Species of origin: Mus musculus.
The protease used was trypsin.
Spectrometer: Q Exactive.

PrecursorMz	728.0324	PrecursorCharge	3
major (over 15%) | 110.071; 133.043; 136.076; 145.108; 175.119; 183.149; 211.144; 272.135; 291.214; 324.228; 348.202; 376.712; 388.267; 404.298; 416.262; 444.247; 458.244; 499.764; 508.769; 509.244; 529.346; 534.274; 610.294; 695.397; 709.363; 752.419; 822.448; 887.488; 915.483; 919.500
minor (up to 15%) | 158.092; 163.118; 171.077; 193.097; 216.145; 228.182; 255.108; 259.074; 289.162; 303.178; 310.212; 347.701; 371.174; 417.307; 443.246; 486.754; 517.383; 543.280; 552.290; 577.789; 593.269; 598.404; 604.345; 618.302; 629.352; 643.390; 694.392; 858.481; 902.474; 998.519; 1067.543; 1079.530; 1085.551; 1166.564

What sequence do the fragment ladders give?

Since the precursor at m/z 728.0324 has charge 3+, its neutral mass is 2181.075 Da.

From a start of water plus a proton (19.018), the y ions read from the C-terminal end:
y1 175.119: +156.101 = R
y2 289.162: +114.043 = N
y4 509.244: +220.082 = a gap, perhaps G + Y
y5 610.294: +101.050 = T
y6 709.363: +99.069 = V
y7 822.448: +113.085 = L/I
y8 919.500: +97.052 = P
y9 1079.530: +160.030 = C(+57.02)
y10 1166.564: +87.034 = S
How far from the last y ion to MH+? 1015.52 = a stretch that the mass alone does not identify

Beginning at a proton (1.007), read the b ions from the N-terminus:
b1 417.307: +416.300 = K(+144.10) with the terminal +144.10
b3 695.397: +278.090 = a gap, perhaps D + Y, or F + M, or M + M(+15.99)
b4 752.419: +57.022 = G
b5 915.483: +163.064 = Y

Across the two ladders, b 915.483 to the complement of y 1166.564: 101.04 = T

These singly charged ions give only part of the sequence: [+144.1021]-K[+144.1021][gap 278.090]GYTSC[+57.0215]PLVT[gap 220.082]NR. L stands for leucine or isoleucine, which have the same mass.

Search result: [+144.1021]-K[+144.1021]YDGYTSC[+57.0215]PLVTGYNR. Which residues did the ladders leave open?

- YD: calculated 278.090, observed 278.090
- GY: calculated 220.085, observed 220.082
Whole peptide: calculated 2181.077 Da, measured 2181.075.

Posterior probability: 99%
Assignments: [(133.043, "Imm-C(cam)"), (136.076, "Imm-Y"), (145.108, "cleaved tag"), (158.092, "y_1-NH3"), (175.119, "y_1"), (183.149, "int PL-CO"), (211.144, "int PL"), (272.135, "y_2-NH3"), (289.162, "y_2"), (310.212, "int PLV"), (348.202, "b_3++"), (371.174, "int C[+57.0215]PL"), (376.712, "b_4++"), (417.307, "b_1"), (458.244, "b_5++"), (499.764, "b_6-H2O++"), (508.769, "b_6++"), (509.244, "y_4"), (543.280, "b_7-H2O++"), (552.290, "b_7++"), (593.269, "y_5-NH3"), (610.294, "y_5"), (695.397, "b_3"), (709.363, "y_6"), (752.419, "b_4"), (822.448, "y_7"), (887.488, "a_5"), (902.474, "y_8-NH3"), (915.483, "b_5"), (919.500, "y_8"), (998.519, "b_6-H2O"), (1079.530, "y_9"), (1085.551, "b_7-H2O"), (1166.564, "y_10")]